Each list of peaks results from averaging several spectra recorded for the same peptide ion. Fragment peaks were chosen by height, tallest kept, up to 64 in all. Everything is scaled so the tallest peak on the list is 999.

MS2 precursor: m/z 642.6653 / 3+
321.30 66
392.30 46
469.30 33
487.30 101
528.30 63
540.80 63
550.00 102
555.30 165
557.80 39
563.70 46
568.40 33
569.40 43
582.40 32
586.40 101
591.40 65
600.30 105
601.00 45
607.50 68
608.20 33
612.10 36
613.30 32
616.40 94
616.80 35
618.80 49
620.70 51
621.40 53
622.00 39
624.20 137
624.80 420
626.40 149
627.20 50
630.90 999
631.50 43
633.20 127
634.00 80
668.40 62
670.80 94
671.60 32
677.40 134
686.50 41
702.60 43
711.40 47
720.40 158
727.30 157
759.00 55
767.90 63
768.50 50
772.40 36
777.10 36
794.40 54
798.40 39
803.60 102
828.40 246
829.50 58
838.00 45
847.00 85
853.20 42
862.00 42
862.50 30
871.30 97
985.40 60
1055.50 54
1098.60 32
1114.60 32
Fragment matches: 321.30: y3, 392.30: y4, 469.30: b5-H2O, 487.30: b5, 528.30: y10++, 550.00: b11++, 555.30: y5, 586.40: b6, 600.30: b12++, 626.40: y6, 670.80: y13++, 677.40: b14-H2O++, 720.40: y14++, 727.30: y7, 772.40: b8, 777.10: y15++, 803.60: b16++, 828.40: y8, 829.50: y8 iso1, 847.00: b17++, 871.30: y17++ or b9, 985.40: b10, 1055.50: y10, 1098.60: b11
Top hit: ANSTIVDAVNITTAYASSK (0.99)
Formula: C82H136N22O31
Calculated mass: 1924.9742 Da
Backbone bonds with an ion: 13 of 18
Protein's organism: Schizosaccharomyces pombe

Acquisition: The analysed material came from Schizosaccharomyces pombe. MS/MS fragmentation: CID. Expect fragment mass errors of up to 0.5 m/z.